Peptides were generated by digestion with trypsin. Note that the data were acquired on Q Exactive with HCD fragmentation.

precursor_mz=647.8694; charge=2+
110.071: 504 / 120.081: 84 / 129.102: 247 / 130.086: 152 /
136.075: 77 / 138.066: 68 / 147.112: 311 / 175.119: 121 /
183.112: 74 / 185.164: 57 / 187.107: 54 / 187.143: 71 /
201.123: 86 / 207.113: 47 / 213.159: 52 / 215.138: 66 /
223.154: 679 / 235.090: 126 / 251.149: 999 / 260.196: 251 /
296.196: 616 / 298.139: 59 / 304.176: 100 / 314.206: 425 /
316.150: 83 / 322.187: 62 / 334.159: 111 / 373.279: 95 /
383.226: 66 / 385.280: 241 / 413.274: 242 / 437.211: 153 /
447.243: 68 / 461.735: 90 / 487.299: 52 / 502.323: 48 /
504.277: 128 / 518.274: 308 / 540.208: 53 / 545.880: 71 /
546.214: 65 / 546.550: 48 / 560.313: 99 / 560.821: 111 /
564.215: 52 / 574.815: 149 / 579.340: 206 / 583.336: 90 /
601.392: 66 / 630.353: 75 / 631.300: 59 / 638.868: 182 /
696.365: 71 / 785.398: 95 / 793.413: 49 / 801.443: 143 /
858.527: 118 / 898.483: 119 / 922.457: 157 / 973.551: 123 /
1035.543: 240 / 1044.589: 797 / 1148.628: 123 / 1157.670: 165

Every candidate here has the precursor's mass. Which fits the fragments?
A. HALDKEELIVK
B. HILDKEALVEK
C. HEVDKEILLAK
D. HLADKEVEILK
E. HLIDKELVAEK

Answer D: HLADKEVEILK. Series b and y, matched ions: 10 for A, 8 for B, 5 for C, 20 for D and 8 for E.

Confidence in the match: 99%
Fragment ions:
110.07	Imm-H
129.10	y1-H2O
130.09	y1-NH3
147.11	y1
223.15	a2
251.15	b2
260.20	y2
304.18	b3-H2O
322.19	b3
373.28	y3
437.21	b4
461.74	b8^2
502.32	y4
518.27	b9^2
574.82	b10^2
579.34	y10^2
601.39	y5
638.87	parent-H2O^2
793.41	b7
858.53	y7
922.46	b8
973.55	y8
1035.54	b9
1044.59	y9
1148.63	b10
1157.67	y10